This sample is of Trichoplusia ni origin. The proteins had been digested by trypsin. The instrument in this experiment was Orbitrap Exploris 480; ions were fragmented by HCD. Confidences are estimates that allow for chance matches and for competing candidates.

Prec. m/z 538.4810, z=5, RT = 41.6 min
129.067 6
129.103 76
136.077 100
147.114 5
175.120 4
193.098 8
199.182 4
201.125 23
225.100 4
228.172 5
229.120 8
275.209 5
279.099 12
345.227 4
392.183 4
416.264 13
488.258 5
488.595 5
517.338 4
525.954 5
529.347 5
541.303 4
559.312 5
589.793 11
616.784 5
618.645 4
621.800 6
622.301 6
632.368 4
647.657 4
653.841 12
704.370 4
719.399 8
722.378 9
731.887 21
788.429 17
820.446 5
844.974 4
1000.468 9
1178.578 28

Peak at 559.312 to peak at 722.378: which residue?
That is a gap of 163.066, so it matches tyrosine (Y) (residue mass 163.063).

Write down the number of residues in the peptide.
Residue count: 23.

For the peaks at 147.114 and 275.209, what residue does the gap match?
Delta = 128.095; match: lysine (K) (residue mass 128.095).

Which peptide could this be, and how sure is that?
  VKETTYYDILGVKPTC[Carbamidomethyl]TSDELKK, 99%

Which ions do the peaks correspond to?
{"147.11": "y1", "275.21": "y2", "517.34": "y4", "632.37": "y5", "719.40": "y6", "820.45": "y7", "1178.58": "y10", "589.79": "y10++", "653.84": "y11++", "731.89": "y13++", "488.26": "y13+++", "788.43": "y14++", "525.95": "y14+++", "844.97": "y15++", "228.17": "b2", "559.31": "b5", "722.38": "b6", "1000.47": "b8", "129.10": "y1-H2O", "541.30": "b5-H2O", "704.37": "b6-H2O", "201.13": "int(DI-CO)", "229.12": "int(DI)", "279.10": "int(YD)", "392.18": "int(YDI)", "136.08": "Y immonium", "488.60": "y13+++ isotope"}

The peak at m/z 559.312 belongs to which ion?
The ion observed at m/z 559.312 is b5. It represents the first 5 residues (VKETT), charge 1+.

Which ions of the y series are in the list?
y1, y2, y4, y5, y6, y7, y10, y11, y13, y14 and y15.